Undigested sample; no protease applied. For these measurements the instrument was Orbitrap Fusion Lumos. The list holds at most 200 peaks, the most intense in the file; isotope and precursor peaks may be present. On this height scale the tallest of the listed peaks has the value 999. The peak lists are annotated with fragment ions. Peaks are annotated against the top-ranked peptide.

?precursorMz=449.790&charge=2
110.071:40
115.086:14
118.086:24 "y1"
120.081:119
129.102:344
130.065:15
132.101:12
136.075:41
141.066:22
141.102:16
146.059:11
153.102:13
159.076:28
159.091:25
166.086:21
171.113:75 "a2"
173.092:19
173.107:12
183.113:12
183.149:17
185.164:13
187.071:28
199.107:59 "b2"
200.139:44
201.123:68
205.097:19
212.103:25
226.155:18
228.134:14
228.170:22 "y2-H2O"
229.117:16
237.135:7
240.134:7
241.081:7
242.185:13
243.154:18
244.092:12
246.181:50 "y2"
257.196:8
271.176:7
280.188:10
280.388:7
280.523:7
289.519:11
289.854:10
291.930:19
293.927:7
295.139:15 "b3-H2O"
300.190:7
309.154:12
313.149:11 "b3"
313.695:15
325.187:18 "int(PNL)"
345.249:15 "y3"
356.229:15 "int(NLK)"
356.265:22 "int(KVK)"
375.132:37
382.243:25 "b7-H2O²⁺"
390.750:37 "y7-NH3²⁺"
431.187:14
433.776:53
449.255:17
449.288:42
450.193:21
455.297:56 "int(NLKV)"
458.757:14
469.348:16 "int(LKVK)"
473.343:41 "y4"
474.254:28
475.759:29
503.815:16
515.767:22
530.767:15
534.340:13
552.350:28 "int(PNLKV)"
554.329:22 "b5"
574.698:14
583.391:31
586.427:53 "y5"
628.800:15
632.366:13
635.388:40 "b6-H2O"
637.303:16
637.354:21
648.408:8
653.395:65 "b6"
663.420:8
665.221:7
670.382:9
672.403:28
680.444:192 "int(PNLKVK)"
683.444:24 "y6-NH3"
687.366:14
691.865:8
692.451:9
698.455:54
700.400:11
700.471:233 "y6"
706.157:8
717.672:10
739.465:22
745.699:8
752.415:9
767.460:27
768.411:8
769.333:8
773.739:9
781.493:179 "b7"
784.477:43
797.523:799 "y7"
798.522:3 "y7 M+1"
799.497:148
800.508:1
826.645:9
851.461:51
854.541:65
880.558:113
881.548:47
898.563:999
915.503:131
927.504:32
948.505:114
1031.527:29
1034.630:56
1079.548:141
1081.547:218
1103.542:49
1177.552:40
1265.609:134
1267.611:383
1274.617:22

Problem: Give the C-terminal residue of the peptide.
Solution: V = valine.

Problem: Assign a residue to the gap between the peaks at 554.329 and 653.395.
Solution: The observed gap, 99.066, agrees with the residue mass of valine (V), 99.068.

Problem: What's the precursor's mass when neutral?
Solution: With 1.00728 as the proton mass, (m/z − 1.00728) × 2 = 897.565 Da.

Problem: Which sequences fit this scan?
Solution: TPNLKVKV (0.99)